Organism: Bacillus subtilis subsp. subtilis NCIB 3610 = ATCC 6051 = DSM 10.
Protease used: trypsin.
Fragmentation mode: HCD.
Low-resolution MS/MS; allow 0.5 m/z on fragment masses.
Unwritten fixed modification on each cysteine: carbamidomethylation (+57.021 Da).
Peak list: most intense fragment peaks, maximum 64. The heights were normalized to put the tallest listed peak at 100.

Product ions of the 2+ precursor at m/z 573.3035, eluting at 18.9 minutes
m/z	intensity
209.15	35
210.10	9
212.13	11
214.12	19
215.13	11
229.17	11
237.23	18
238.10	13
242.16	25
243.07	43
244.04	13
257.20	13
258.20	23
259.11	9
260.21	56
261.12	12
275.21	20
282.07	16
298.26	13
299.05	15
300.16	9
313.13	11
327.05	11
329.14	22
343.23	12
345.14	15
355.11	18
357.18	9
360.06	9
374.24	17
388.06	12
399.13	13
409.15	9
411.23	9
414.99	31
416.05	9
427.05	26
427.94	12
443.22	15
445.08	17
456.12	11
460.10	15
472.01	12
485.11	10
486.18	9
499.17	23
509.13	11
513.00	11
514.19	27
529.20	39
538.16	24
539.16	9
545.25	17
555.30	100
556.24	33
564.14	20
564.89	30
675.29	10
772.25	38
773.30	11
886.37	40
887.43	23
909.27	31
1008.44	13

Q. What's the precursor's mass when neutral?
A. 1144.592 Da [(m/z − 1.00728) × 2].

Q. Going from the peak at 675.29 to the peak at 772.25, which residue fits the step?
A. gap=96.96; residue=proline (P); residue mass=97.05

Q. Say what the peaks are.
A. 242.16 = b2-H2O or y2-H2O | 243.07 = b2-NH3 | 260.21 = y2 or b2 | 357.18 = b3-NH3 | 374.24 = b3 | 443.22 = a4 or y4-NH3 | 460.10 = y4 | 564.14 = p-H2O++ | 675.29 = y6 | 772.25 = y7 | 773.30 = y7 M+1 | 886.37 = y8 or b8

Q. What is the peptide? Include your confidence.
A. MQNPSKAEIK
Confidence: 0.98
Lower-ranked matches: -

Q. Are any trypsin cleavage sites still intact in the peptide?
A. 1, on the C-terminal side of K6.

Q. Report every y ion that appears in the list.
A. y4, y6 and y7.